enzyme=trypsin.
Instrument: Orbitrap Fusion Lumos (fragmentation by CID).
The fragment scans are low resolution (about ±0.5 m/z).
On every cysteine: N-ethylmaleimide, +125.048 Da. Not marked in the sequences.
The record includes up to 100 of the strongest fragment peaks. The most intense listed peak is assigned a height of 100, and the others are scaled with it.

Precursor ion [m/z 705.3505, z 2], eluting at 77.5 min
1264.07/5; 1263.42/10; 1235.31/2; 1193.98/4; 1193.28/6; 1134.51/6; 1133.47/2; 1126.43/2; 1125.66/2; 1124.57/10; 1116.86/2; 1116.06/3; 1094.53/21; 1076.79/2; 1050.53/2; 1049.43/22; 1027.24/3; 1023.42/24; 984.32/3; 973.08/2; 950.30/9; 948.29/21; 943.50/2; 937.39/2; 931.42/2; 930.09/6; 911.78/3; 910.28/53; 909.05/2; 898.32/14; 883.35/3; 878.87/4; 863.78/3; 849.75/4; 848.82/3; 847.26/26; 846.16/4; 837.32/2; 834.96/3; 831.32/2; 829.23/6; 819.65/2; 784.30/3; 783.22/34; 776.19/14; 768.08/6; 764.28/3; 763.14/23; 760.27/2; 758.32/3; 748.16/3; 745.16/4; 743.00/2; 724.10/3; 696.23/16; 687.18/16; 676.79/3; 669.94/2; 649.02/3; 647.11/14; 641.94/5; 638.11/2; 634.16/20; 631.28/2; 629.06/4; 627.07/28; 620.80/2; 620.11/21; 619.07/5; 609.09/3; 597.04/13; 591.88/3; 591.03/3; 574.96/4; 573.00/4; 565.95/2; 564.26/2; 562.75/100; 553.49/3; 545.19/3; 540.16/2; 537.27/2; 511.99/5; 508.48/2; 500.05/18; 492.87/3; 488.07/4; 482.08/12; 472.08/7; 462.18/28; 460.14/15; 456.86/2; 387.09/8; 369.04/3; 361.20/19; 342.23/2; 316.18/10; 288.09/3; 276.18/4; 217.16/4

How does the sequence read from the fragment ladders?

The precursor, m/z 705.3505 with charge state 2+, has neutral mass 1408.686 Da.

y ions, from the C-terminus, starting at water plus a proton (19.018):
y2 276.18: +257.16 = a mass that would fit A + W, or E + K/Q, or R + T
y3 462.18: +186.00 = W
y5 634.16: +171.98 = a mass that would fit A + T, or D + G
y6 763.14: +128.98 = E
y7 910.28: +147.14 = F
y8 1023.42: +113.14 = L/I
y9 1094.53: +71.11 = A
Difference between MH+ and the last y ion: 315.16 = a mass that would fit C(+125.05) + S, or E + W

b ladder as read from the N-terminus, with a proton (1.007) as the base:
b? 316.18: +315.17 = a mass that would fit C(+125.05) + S, or E + W
b? 387.09: +70.91 = A
b? 500.05: +112.96 = L/I
b? 647.11: +147.06 = F
b? 776.19: +129.08 = E
b? 847.26: +71.07 = A
b? 948.29: +101.03 = T
b? 1134.51: +186.22 = W
b? 1263.42: +128.91 = E
Remaining mass between the last b ion and MH+ - H2O: 128.26 = K/Q

These steps get as far as [gap 315.17]ALFEATWE(K/Q), leaving the gaps open. Mass does not tell L from I, so L stands for either.

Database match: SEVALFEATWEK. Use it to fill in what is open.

Gap 315.17 -> SEV (315.143)
Peptide mass: 1408.687 Da (calculated).

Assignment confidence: 99%
Marked peaks: {"276.18": "y2", "462.18": "y3", "634.16": "y5", "763.14": "y6", "910.28": "y7", "1023.42": "y8", "1094.53": "y9", "597.04": "y10^2", "316.18": "b3", "387.09": "b4", "500.05": "b5", "647.11": "b6", "776.19": "b7", "847.26": "b8", "948.29": "b9", "1134.51": "b10", "1263.42": "b11", "545.19": "y4-18", "745.16": "y6-18", "369.04": "b4-18", "482.08": "b5-18", "758.32": "b7-18", "829.23": "b8-18", "288.09": "a3", "472.08": "a5", "696.23": "p-18^2", "764.28": "y6+i"}